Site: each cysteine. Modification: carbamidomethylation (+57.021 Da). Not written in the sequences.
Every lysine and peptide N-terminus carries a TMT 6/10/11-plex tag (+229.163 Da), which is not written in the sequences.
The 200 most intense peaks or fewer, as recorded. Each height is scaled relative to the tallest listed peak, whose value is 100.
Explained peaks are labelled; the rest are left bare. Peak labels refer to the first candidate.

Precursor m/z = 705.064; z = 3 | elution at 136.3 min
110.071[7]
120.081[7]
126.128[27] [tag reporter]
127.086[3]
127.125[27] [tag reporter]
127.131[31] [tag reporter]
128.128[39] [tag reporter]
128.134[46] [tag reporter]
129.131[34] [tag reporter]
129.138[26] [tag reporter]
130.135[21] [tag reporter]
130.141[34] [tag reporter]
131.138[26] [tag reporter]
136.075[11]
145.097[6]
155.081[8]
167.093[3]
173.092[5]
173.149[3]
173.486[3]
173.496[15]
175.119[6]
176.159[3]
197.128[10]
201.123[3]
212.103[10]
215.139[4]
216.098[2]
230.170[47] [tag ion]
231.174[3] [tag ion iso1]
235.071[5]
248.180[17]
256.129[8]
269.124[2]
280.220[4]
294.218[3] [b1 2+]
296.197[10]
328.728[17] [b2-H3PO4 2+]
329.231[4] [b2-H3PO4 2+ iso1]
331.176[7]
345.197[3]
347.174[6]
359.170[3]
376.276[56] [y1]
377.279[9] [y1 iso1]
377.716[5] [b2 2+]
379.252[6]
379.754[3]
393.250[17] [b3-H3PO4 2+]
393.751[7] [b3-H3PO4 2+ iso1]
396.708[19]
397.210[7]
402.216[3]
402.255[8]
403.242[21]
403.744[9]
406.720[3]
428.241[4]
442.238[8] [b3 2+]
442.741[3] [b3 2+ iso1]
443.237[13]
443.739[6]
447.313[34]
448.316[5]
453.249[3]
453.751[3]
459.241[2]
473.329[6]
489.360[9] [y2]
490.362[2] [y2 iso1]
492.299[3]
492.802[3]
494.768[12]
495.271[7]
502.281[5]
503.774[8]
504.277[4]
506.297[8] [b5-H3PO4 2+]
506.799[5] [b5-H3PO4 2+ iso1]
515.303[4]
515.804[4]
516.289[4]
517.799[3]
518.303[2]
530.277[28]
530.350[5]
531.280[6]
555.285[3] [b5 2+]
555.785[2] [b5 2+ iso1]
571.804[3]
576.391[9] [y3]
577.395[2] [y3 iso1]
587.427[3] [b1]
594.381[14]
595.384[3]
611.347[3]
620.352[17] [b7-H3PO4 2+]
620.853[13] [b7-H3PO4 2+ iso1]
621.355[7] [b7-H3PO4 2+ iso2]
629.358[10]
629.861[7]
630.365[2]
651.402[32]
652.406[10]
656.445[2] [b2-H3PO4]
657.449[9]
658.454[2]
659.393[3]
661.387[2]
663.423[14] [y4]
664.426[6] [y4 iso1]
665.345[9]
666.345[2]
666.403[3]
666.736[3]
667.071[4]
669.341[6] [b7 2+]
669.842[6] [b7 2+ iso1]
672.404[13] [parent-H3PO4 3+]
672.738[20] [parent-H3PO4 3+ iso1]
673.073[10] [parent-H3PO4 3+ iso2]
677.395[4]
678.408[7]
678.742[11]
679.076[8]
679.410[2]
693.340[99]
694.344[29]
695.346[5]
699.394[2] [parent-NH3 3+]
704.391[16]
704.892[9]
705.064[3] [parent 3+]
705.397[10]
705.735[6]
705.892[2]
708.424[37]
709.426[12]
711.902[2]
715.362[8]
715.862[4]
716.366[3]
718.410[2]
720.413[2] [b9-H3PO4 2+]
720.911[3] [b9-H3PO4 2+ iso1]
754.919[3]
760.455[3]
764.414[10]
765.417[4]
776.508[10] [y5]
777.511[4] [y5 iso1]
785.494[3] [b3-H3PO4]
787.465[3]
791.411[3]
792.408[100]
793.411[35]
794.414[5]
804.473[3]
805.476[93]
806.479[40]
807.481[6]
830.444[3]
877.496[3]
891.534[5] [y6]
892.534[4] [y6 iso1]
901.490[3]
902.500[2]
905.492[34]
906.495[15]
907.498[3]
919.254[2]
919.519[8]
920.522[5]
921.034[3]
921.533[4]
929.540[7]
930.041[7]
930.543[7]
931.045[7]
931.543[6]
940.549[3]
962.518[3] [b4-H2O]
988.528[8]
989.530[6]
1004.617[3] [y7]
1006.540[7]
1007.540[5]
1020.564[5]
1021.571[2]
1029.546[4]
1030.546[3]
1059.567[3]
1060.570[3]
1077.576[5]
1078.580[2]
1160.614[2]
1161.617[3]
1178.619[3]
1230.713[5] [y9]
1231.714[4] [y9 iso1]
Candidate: KS[+79.9663]EPELDLSSIK (prob. 99%)
Mods: phosphorylation on S2 | Matched intensity: 35% | Measured neutral mass: 2112.170 Da | Residues whose order the peaks leave open: P4-E5

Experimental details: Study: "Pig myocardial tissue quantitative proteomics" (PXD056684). The origin of the sample is Sus scrofa domesticus. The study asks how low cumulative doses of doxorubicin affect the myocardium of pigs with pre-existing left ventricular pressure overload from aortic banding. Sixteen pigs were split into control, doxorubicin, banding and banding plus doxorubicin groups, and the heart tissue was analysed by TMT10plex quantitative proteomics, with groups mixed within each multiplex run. Recorded for this sample: strain: Large White; material: myocardial tissue. The sample was digested using trypsin. Instrument: Orbitrap Fusion, HCD.